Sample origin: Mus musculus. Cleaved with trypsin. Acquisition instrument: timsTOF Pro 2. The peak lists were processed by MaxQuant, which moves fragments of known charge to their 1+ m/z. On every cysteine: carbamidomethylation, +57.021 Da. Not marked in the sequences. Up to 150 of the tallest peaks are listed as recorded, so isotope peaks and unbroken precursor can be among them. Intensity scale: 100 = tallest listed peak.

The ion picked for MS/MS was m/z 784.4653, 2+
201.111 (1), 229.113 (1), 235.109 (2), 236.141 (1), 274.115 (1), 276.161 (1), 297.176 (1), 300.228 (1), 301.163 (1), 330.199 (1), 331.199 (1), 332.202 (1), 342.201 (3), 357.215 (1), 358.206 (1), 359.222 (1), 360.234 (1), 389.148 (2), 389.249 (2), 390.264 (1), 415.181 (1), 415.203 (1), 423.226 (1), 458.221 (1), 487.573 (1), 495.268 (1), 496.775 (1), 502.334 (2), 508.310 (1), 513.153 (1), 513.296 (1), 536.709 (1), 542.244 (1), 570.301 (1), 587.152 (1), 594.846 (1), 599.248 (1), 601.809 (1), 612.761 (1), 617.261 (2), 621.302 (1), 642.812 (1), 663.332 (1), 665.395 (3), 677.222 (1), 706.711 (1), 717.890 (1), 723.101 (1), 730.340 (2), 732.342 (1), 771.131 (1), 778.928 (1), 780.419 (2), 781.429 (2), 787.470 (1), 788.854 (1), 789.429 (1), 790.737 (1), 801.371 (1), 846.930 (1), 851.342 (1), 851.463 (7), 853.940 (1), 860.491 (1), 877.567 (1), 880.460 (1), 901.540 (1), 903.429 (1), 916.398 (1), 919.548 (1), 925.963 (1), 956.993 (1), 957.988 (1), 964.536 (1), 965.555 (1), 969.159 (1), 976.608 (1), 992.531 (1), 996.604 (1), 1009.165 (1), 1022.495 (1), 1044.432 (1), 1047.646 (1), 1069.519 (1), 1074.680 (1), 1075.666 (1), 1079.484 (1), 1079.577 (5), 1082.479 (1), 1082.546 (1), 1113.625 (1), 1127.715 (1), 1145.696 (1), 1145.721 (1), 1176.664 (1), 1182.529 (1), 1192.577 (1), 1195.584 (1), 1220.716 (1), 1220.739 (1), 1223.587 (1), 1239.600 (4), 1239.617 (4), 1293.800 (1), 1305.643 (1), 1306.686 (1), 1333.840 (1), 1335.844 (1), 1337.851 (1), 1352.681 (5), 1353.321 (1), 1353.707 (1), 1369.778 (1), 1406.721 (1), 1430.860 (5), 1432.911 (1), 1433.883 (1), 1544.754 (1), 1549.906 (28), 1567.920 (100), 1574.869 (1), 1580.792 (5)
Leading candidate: HPLFPLLTLLFEK 0.90
Modifications: none | Mass error: -0.9 ppm | Cleavages seen: 6 of 12 | Protein: Homeobox protein PKNOX2 (Pknox2, Q8BG99) | Location: 77-89 | Taxon: Mus musculus | Precursor neutral mass: 1566.916 Da | Residues the ladder does not order: P2-L3, L6-T8, F11-K13
Fragment ions:
mz,ion
423.226,y_3 +FEK
976.608,y_8
1220.739,y_10 +FP
1430.860,y_12 +PL
495.268,b_4
919.548,b_8
1145.696,b_10 +LL
330.199,b_3-H2O
901.540,b_8-H2O
1127.715,b_10-H2O
1567.920,precursor